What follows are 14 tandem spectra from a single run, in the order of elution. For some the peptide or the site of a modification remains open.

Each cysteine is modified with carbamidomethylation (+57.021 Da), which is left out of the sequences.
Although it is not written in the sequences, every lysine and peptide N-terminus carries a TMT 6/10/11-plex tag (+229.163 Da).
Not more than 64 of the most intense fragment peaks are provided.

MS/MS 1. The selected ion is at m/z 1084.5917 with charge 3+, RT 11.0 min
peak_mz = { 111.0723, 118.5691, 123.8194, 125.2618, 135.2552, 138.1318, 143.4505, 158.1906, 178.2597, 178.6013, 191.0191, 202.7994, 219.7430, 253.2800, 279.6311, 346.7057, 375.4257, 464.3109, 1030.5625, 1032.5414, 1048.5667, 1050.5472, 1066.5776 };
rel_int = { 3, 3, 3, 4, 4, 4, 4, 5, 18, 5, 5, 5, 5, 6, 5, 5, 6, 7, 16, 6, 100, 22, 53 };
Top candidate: no reliable match
Measured neutral mass: 3250.753 Da

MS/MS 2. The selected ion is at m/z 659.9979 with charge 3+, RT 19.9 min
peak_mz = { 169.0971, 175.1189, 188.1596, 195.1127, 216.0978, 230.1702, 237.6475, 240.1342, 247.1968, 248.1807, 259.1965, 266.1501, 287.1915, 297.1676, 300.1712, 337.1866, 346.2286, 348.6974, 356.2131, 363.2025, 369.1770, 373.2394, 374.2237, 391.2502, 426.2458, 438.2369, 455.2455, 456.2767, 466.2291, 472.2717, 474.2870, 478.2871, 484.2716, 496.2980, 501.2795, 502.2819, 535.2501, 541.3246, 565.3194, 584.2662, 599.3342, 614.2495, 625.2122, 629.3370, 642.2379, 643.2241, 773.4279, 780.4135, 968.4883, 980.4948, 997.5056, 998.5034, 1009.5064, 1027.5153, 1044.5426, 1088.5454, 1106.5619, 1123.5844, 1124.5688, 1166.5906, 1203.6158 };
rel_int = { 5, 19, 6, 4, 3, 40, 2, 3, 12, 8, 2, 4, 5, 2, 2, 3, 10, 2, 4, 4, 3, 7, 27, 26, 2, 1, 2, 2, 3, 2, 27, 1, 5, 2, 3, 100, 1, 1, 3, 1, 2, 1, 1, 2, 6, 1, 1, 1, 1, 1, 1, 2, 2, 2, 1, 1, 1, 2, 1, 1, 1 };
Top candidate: unassigned
Measured neutral mass: 1976.972 Da

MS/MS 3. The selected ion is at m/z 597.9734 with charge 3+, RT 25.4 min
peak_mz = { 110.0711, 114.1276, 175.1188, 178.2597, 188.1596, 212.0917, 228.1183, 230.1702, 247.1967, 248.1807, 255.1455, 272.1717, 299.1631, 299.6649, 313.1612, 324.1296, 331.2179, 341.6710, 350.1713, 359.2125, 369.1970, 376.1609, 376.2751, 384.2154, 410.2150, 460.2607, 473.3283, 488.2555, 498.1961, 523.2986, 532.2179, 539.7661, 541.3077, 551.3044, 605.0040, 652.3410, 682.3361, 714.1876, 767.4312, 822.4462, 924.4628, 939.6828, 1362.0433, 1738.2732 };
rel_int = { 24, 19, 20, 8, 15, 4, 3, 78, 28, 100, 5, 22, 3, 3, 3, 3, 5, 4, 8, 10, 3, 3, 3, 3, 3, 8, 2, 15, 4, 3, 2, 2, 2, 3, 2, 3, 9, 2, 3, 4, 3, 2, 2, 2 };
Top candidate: no reliable match
Measured neutral mass: 1790.898 Da

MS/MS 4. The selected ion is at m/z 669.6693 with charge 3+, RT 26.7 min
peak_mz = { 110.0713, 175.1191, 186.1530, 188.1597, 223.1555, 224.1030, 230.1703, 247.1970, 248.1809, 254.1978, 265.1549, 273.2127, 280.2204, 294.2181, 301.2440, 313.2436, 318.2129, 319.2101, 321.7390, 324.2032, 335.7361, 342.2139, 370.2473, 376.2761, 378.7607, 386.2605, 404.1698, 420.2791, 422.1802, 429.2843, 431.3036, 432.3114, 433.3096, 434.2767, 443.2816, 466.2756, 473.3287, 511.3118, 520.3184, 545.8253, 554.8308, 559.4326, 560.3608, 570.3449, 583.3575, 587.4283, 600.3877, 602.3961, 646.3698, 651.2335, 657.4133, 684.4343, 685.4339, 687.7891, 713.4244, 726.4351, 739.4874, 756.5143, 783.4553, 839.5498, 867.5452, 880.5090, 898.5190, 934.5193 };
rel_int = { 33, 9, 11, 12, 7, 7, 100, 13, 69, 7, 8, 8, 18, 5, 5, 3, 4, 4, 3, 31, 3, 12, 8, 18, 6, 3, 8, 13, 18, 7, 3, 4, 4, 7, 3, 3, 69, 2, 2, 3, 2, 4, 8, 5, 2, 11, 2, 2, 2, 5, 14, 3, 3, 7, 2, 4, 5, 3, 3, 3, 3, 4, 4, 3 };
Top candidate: KM(ox)S(ph)QPGS(ph)PSPK
Match confidence: 0.90
Calculated mass: 2005.9918 Da | Precursor mass error: -2.8 ppm | Bonds covered: 5 of 10 | Measured neutral mass: 2005.986 Da | Residues whose order the peaks leave open: M2-S7
Peak annotations:
376.2761,y(1)+
473.3287,y(2)+
560.3608,y(3)+
657.4133,y(4)+
587.4283,b(1)+
294.2181,b(1)++
726.4351,y(5)-H3PO4+
783.4553,y(6)-H3PO4+
880.5090,y(7)-H3PO4+
466.2756,b(4)-H3PO4++
559.4326,a(1)+
230.1703,whole tag

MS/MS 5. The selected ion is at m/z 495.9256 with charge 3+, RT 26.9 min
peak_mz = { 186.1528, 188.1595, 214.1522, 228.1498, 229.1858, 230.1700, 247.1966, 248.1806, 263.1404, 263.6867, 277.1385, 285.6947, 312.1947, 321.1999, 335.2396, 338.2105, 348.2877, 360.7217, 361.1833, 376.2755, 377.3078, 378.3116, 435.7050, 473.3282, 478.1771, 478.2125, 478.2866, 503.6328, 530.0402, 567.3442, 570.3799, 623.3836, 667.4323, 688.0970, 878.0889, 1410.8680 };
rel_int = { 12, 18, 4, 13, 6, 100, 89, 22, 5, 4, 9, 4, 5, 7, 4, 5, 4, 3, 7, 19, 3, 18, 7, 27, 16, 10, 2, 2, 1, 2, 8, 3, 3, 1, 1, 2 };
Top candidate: none found
Measured neutral mass: 1484.755 Da

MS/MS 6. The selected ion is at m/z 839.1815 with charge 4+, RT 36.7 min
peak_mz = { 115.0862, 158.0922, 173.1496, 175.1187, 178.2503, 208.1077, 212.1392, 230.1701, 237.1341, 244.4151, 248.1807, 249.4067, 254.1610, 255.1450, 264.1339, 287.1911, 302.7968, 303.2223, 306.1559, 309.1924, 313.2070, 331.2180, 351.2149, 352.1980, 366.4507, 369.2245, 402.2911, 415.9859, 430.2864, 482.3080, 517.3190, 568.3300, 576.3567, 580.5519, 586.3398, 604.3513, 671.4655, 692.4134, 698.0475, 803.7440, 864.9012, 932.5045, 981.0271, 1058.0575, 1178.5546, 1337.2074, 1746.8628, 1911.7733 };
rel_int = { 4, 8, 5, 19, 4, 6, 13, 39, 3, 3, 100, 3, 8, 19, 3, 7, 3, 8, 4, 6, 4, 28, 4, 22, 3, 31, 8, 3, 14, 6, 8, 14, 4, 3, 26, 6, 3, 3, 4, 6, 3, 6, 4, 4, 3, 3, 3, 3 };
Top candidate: unassigned
Measured neutral mass: 3352.697 Da

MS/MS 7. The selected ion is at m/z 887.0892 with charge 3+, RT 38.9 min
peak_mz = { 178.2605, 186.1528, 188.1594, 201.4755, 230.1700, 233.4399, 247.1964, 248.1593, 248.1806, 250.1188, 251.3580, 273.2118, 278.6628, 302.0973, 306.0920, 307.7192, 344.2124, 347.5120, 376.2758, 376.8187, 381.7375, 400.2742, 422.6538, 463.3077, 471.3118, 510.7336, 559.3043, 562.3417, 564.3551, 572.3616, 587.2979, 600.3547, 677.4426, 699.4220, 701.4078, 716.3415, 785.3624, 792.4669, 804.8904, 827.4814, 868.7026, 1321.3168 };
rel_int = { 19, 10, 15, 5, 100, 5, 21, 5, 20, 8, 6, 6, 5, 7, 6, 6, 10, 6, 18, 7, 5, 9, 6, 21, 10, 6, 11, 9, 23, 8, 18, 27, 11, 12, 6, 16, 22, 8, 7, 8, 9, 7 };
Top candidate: unknown
Measured neutral mass: 2658.246 Da

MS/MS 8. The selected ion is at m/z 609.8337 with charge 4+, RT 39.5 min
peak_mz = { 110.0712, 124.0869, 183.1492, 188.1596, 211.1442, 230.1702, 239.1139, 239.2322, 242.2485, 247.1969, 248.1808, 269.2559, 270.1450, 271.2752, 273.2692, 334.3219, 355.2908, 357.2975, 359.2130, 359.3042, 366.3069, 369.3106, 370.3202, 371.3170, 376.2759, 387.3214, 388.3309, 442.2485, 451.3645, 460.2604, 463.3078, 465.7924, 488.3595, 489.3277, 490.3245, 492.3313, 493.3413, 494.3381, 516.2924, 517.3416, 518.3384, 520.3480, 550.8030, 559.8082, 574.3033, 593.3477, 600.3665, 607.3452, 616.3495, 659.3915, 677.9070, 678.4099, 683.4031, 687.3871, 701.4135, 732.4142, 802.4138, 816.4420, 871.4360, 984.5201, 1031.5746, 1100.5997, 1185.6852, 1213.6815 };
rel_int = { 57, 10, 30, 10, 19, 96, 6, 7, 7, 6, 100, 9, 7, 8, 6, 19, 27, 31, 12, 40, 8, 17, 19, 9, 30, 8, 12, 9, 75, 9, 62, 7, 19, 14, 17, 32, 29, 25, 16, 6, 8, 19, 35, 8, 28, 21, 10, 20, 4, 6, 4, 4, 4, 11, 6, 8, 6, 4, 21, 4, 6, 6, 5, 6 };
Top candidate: none found
Measured neutral mass: 2435.306 Da

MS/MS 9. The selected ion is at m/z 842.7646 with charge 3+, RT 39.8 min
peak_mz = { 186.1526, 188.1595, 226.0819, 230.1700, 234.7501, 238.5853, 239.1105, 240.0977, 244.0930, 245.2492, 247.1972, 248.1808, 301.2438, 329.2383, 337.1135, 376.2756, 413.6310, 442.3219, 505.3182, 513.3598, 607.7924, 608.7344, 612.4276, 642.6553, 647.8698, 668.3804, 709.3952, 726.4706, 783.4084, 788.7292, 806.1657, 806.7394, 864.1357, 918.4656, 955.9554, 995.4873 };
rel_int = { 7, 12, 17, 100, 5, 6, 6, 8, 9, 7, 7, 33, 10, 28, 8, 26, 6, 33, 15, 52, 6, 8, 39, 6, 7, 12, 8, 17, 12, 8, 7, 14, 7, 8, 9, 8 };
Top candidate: VLAVNQENEQLM(ox)EDYEK
Match confidence: 0.99
Calculated mass: 2525.2725 Da | Precursor mass error: -0.2 ppm | Bonds covered: 9 of 16 | Measured neutral mass: 2525.272 Da | Residues whose order the peaks leave open: Q6-E13
Peak annotations:
376.2756,y(1)+
505.3182,y(2)+
668.3804,y(3)+
783.4084,y(4)+
329.2383,b(1)+
442.3219,b(2)+
513.3598,b(3)+
612.4276,b(4)+
726.4706,b(5)+
995.4873,y(6)-CH4SO+
301.2438,a(1)+
226.0819,int(EN-H2O)
244.0930,int(EN)
230.1700,whole tag

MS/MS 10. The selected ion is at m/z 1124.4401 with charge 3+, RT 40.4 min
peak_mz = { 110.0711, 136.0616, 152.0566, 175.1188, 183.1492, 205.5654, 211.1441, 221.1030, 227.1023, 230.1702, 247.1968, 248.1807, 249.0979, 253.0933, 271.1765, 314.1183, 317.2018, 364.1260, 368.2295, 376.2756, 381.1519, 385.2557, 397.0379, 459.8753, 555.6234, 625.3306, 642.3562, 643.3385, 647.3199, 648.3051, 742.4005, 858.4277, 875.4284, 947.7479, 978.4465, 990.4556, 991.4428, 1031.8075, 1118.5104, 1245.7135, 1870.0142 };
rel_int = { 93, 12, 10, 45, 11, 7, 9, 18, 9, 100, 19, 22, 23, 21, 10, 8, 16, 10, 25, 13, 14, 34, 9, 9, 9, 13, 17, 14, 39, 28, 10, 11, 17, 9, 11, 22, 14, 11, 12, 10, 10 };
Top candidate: no reliable match
Measured neutral mass: 3370.298 Da

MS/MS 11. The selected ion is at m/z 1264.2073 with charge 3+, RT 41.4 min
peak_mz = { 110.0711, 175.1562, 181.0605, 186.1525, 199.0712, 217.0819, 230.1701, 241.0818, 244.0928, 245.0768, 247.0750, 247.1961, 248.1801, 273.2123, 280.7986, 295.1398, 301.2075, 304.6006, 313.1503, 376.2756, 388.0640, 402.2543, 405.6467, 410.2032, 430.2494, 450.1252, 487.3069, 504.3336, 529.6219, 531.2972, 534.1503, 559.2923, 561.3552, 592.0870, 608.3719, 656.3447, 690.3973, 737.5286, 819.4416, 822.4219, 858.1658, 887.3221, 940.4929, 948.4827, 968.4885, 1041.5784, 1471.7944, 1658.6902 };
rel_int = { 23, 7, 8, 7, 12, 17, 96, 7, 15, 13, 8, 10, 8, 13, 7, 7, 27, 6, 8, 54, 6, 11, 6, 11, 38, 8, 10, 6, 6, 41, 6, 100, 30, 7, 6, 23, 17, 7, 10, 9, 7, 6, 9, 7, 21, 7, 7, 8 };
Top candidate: unassigned
Measured neutral mass: 3789.600 Da

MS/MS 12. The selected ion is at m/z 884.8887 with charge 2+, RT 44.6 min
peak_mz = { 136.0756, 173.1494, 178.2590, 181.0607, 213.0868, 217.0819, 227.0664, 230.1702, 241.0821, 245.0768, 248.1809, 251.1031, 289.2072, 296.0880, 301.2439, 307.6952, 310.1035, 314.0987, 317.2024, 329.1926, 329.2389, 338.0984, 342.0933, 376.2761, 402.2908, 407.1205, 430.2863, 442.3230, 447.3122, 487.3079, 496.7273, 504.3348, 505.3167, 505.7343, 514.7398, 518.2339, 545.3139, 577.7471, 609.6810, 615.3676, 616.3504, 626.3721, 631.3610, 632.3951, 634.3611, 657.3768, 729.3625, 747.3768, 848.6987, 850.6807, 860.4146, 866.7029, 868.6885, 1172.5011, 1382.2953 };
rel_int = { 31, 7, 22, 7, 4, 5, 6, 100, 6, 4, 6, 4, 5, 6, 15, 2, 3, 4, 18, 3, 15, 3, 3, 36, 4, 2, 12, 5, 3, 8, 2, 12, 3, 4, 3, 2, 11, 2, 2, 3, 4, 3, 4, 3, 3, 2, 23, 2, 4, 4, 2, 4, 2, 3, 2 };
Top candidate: VLS(ph)DS(ph)EDEEK
Match confidence: 0.85
Close rivals: other (0.15)
Calculated mass: 1767.7623 Da | Precursor mass error: +0.3 ppm | Bonds covered: 5 of 9 | Measured neutral mass: 1767.763 Da | Residues whose order the peaks leave open: S3-D7
Peak annotations:
376.2761,y(1)+
505.3167,y(2)+
634.3611,y(3)+
329.2389,b(1)+
442.3230,b(2)+
487.3079,y(2)-H2O+
616.3504,y(3)-H2O+
860.4146,y(5)-H2O+
626.3721,b(4)-H3PO4+
301.2439,a(1)+
230.1702,whole tag

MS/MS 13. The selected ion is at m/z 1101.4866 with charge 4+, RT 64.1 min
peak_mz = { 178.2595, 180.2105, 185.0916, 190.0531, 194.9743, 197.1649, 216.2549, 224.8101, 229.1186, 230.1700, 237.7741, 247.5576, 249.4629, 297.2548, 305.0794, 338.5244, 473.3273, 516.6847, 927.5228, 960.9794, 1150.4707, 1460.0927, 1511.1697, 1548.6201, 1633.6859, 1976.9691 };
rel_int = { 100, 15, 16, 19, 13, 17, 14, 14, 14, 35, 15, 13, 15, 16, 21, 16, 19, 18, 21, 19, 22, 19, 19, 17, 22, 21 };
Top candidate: no reliable match
Measured neutral mass: 4401.917 Da

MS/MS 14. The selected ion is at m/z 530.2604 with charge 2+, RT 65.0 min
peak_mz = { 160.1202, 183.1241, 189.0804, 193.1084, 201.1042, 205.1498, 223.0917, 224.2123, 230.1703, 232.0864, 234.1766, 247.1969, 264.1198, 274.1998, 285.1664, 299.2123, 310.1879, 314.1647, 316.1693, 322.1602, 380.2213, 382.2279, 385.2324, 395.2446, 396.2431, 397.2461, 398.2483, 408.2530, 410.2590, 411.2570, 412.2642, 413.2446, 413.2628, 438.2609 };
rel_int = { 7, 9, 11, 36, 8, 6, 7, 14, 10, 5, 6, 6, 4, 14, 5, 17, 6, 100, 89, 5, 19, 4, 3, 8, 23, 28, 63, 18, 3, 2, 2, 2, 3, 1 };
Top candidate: unknown
Measured neutral mass: 1058.506 Da

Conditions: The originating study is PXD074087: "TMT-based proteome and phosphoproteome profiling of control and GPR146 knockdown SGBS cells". Taxon: Homo sapiens. The sample: strain: SGBS; material: preadipocyte cells; extract: TiO2-enriched phosphopeptides; multiplexed conditions: control and GPR146 knockdown, 3 replicates each. Digestion: trypsin. MS instrument: Orbitrap Fusion Lumos | fragmentation: HCD.